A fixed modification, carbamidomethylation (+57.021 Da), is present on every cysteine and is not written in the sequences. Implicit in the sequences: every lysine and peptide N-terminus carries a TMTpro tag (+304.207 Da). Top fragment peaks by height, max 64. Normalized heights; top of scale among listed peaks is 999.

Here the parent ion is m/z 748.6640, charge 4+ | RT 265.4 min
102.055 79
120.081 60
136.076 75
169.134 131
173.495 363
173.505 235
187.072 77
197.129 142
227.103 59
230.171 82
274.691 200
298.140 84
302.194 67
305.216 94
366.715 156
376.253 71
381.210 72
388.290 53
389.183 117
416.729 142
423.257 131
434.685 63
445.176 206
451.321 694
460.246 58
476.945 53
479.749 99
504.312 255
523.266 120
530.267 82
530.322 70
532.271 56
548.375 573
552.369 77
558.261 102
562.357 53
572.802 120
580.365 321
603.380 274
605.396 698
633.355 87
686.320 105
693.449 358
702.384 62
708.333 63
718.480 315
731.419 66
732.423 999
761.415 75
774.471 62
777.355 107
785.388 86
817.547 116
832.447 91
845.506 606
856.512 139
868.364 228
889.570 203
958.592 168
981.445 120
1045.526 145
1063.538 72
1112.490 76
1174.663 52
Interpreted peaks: 451.32 is y1 | 548.38 is y2 | 274.69 is y2^2 | 605.40 is y3 | 718.48 is y4 | 817.55 is y5 | 376.25 is b1 | 504.31 is b2 | 603.38 is b3 | 732.42 is b4 | 845.51 is b5 | 958.59 is b6 | 1174.66 is b8 | 187.07 is internal-GE | 227.10 is internal-EP | 298.14 is internal-EPA | 445.18 is internal-PAEM[Oxidation] | 558.26 is internal-PAEM[Oxidation]I | 686.32 is internal-PAEM[Oxidation]IQ | 102.06 is imm. E | 305.22 is intact tag
Top hit: AQVEIITDGEEPAEM[Oxidation]IQVLGPK, 95%; alternatively AQVEIITDGEEP[Oxidation]AEMIQVLGPK, 5%
Mods: oxidation on M15
Error: +4.6 ppm
Intensity explained: 54%
From protein: Macrophage-capping protein (Capg, P24452)
Residues: 208-229
Organism: Mus musculus

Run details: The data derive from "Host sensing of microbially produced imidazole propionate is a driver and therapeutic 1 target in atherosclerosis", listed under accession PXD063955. Sample origin: Mus musculus. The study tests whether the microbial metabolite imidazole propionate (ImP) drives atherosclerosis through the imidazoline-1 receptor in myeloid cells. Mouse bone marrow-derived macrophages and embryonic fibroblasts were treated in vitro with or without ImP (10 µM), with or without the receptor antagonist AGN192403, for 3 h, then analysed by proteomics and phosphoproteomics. Protease for the digest: trypsin. Instrument: Orbitrap Fusion, HCD.